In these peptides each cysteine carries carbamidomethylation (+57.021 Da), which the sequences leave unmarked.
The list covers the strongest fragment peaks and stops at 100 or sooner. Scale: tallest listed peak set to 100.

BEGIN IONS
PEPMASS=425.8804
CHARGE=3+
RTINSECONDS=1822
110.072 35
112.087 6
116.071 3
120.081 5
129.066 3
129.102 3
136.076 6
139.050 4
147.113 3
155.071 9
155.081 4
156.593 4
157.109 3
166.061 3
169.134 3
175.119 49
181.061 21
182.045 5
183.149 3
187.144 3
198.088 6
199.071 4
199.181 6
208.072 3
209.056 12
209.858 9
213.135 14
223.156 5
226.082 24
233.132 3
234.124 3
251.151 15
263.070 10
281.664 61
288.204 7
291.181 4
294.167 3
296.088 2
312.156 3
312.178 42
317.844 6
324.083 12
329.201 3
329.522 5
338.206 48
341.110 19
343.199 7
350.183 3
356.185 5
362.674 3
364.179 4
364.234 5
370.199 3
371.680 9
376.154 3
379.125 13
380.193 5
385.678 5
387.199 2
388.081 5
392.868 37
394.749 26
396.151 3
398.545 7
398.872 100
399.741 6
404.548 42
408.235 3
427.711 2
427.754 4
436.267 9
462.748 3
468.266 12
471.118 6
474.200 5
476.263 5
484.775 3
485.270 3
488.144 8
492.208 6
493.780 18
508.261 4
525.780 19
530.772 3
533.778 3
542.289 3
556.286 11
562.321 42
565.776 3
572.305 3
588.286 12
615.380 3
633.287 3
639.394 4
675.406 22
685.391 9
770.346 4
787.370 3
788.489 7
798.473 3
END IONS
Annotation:
- y1 +R, 175.12
- y2 +H, 312.18
- y2^2+, 156.59
- y3^2+ +L, 213.14
- y4 +H, 562.32
- y4^2+, 281.66
- y5 +L, 675.41
- y5^2+, 338.21
- y6 +I, 788.49
- y6^2+, 394.75
- y7^2+ +M[Oxidation], 468.27
- y8^2+ +D, 525.78
- b2 +[Gln->pyro-Glu]-QN, 226.08
- b3 +D, 341.11
- b4 +M[Oxidation], 488.14
- y1-18, 157.11
- y2-18, 294.17
- y3-17, 408.24
- y7-64^2+, 436.27
- y8-64^2+, 493.78
- b2-18, 208.07
- b2-17, 209.06
- b3-17, 324.08
- b4-17, 471.12
- b7-64, 787.37
- a2, 198.09
- precursor-64^3+, 404.55
- LH-28 internal, 223.16
- LH internal, 251.15
- DM[Oxidation] internal, 263.07
- ILH internal, 364.23
- DM[Oxidation]I internal, 376.15
- imm H, 110.07
- imm R-17, 112.09
Suggested sequence: [Gln->pyro-Glu]-QNDM[Oxidation]ILHLHR (near certain, 99%)
Formula: C54H86N18O16S
Share of listed intensity explained: 57%
Bonds covered: 8 of 9
Neutral mass: 1274.619 Da

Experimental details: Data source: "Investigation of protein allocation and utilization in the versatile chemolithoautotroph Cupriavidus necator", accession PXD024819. The biological material was derived from Cupriavidus necator H16. Sample details: strain: H16 (DSM 428); genome: GCA_000009285.2; material: whole cells; setting: chemostat steady state; medium: minimal medium, ammonium limitation (fructose carbon source); dilution rate: 0.20 per hour. Digest: trypsin. Instrument used: Q Exactive HF. Fragmentation used: HCD.